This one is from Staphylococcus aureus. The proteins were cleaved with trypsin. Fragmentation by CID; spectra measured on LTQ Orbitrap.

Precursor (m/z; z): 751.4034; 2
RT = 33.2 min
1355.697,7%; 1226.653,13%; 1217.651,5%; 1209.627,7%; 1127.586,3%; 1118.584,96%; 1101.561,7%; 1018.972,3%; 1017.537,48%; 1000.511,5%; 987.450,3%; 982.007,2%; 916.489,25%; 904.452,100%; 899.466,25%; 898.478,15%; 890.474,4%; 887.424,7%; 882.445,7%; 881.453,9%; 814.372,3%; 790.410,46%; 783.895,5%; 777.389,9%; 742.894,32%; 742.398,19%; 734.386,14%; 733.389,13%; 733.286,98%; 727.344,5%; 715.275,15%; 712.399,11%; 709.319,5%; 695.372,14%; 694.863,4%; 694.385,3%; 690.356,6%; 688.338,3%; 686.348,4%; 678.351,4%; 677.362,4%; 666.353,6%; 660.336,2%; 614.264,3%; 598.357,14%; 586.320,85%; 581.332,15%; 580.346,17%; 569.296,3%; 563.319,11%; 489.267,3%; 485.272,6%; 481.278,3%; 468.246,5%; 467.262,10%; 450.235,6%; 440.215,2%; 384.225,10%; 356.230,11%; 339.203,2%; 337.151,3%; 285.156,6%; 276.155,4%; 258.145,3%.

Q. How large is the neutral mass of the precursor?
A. 1500.792 Da, which is the difference m/z − 1.00728 multiplied by 2.

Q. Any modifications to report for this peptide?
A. None.

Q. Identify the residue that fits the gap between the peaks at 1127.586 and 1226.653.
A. The gap amounts to 99.067; the matching residue is valine (V) at residue mass 99.068.

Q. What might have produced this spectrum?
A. IGNVTINGFPNVEK, 0.99

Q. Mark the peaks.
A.
- y2, 276.155
- y4, 489.267
- y5, 586.320
- y6, 733.389
- y7, 790.410
- y8, 904.452
- y9, 1017.537
- y10, 1118.584
- y11, 1217.651
- y12 2+, 666.353
- y13 2+, 694.863
- b3, 285.156
- b4, 384.225
- b5, 485.272
- b6, 598.357
- b7, 712.399
- b9, 916.489
- b11, 1127.586
- b12, 1226.653
- b13, 1355.697
- y2-H2O, 258.145
- y5-NH3, 569.296
- y8-NH3, 887.424
- y9-NH3, 1000.511
- y10-NH3, 1101.561
- y13-NH3 2+, 686.348
- b5-H2O, 467.262
- b5-NH3, 468.246
- b6-H2O, 580.346
- b6-NH3, 581.332
- b7-H2O, 694.385
- b7-NH3, 695.372
- b9-H2O, 898.478
- b9-NH3, 899.466
- b12-NH3, 1209.627
- a4, 356.230
- precursor-H2O 2+, 742.398
- precursor-NH3 2+, 742.894
- PNVE internal, 440.215

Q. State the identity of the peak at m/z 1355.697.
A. At m/z 1355.697: b13, corresponding to the first 13 residues (IGNVTINGFPNVE), charge 1+.